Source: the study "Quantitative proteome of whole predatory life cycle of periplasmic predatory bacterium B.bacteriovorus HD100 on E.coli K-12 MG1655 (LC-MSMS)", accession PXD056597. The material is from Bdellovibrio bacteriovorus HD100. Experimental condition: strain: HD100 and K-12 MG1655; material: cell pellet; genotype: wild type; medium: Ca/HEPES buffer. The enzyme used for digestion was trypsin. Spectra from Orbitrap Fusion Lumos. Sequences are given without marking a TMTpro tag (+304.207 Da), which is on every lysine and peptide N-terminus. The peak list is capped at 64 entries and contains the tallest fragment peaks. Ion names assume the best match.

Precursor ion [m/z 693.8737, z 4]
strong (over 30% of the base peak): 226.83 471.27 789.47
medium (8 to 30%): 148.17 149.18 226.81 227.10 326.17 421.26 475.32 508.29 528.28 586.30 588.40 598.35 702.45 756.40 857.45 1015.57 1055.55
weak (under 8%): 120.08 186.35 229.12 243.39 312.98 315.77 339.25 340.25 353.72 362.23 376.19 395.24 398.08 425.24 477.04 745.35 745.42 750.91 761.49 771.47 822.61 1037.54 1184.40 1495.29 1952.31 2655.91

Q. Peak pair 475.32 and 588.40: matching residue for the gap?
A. The spacing comes out at 113.08. That corresponds to leucine or isoleucine (L/I), residue mass 113.08.

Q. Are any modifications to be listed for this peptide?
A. No reportable modification.

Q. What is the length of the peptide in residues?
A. 23 residues in total.

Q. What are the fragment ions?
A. 471.27 is y4, 586.30 is y5, 756.40 is y7, 857.45 is y8, 1055.55 is y10, 528.28 is y10^2+, 362.23 is b1, 475.32 is b2, 588.40 is b3, 702.45 is b4, 789.47 is b5, 1015.57 is b7, 1037.54 is y10-H2O, 771.47 is b5-H2O, 761.49 is a5, 227.10 is int(PE), 229.12 is int(EV), 326.17 is int(PEV), 376.19 is int(FLD), 425.24 is int(PEVV), 120.08 is imm F

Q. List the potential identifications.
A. GLINSPEVVFLDEPTTGLDPQAR
Reliability: 0.99
Close rivals: nothing close

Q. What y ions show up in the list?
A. y4, y5, y7, y8 and y10.

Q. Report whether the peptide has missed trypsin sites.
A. No.